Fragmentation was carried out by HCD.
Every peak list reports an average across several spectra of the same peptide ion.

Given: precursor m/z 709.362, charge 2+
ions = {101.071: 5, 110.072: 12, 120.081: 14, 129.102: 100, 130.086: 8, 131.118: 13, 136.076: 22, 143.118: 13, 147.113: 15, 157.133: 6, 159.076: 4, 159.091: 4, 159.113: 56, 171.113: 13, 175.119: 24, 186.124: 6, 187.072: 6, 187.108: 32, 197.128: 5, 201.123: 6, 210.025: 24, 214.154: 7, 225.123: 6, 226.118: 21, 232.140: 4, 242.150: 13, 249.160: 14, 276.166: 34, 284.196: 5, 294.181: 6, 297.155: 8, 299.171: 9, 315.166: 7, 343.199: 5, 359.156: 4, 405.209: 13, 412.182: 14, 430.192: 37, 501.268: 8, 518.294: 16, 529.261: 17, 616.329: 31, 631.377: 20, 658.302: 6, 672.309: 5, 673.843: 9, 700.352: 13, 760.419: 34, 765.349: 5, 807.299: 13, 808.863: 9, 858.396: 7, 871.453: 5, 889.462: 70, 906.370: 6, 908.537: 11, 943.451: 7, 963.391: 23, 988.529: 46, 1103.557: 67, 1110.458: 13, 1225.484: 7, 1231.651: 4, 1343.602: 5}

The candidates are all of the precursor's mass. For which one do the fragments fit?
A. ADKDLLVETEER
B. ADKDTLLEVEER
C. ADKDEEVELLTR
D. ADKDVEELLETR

D, peptide ADKDVEELLETR.

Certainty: 99%
Fragment assignments: 159.076 [a(2)], 175.119 [y(1)], 187.072 [b(2)], 276.166 [y(2)], 297.155 [b(3)-H2O], 315.166 [b(3)], 343.199 [internal KDV], 359.156 [internal DKD], 405.209 [y(3)], 412.182 [b(4)-H2O], 430.192 [b(4)], 501.268 [y(4)-NH3], 518.294 [y(4)], 529.261 [b(5)], 616.329 [y(10)++], 631.377 [y(5)], 658.302 [b(6)], 673.843 [y(11)++], 700.352 [parent-H2O++], 760.419 [y(6)], 871.453 [y(7)-H2O], 889.462 [y(7)], 988.529 [y(8)], 1103.557 [y(9)], 1231.651 [y(10)]